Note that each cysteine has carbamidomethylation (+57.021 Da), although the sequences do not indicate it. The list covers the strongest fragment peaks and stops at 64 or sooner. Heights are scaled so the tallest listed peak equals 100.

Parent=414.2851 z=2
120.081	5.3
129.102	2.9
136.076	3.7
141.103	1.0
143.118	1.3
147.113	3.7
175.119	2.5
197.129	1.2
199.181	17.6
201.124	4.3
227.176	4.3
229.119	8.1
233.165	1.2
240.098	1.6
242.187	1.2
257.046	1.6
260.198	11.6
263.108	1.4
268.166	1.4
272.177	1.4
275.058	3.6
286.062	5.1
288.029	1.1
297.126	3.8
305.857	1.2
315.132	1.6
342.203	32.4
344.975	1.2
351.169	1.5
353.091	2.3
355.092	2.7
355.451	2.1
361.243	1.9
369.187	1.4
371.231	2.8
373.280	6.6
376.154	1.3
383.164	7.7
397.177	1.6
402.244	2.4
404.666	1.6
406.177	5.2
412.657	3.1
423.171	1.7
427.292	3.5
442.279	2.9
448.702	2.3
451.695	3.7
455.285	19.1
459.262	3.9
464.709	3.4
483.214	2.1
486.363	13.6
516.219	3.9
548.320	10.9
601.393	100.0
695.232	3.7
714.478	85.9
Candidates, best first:
1. ILDILLK 0.45
2. LLDLLIK 0.45
Assigned peaks under the best match: 601.39 = y5, 714.48 = y6, 342.20 = b3, 455.29 = b4, 199.18 = a2, 486.36 = y4, 260.20 = y2, 229.12 = int(LD), 373.28 = y3, 201.12 = int(LD-28), 227.18 = b2, 147.11 = y1, 427.29 = a4, 129.10 = y1-18, 242.19 = y2-18

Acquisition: The study covers Homo sapiens and Toxoplasma gondii RH. Sample conditions: strain: RH AP2XII-1 mAID / AP2XI-2 mAID; material: infected human foreskin fibroblast cells; genotype: AP2XII-1 and AP2XI-2 conditional double knockdown (auxin-inducible degron); treatment: indole-3-acetic acid (AP2 depletion); time: 48 h; medium: DMEM with 10% fetal bovine serum. Proteins were subjected to digestion with trypsin. Acquired on Q Exactive HF.